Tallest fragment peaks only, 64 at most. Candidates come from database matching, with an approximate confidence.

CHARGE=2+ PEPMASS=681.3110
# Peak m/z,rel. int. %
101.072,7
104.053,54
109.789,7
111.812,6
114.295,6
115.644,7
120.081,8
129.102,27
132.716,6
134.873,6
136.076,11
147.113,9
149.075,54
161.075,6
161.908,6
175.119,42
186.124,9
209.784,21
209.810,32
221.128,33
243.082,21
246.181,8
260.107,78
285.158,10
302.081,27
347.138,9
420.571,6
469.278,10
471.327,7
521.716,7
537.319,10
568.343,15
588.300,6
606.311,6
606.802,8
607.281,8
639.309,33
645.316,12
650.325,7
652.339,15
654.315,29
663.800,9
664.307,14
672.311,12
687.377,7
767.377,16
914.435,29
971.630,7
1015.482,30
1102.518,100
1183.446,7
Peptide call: MQSTFDDFSKR (99%)
Mass error: -0.5 ppm
Share of listed intensity explained: 48%
Cleavages seen: 7 of 10
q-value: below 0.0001
Protein match: D-alanyl-D-alanine dipeptidase (BSQ49_03245, A0A3Q8CSH4)
Position in protein: 119-129
Species: Liquorilactobacillus hordei
Measured neutral mass: 1360.607 Da
Annotation:
mz,ion
101.072,Q immonium
104.053,M immonium
120.081,F immonium
175.119,y1+
243.082,b2-NH3+
260.107,b2+
347.138,b3+
537.319,y4+
607.281,y10-NH3++
652.339,y5+
672.311,prec-H2O++
767.377,y6+
914.435,y7+
1015.482,y8+
1102.518,y9+

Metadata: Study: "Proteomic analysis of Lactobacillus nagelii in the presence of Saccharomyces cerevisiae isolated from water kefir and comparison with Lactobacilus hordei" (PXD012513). Digestion protease: trypsin. How were the spectra acquired? On Q Exactive HF, using HCD.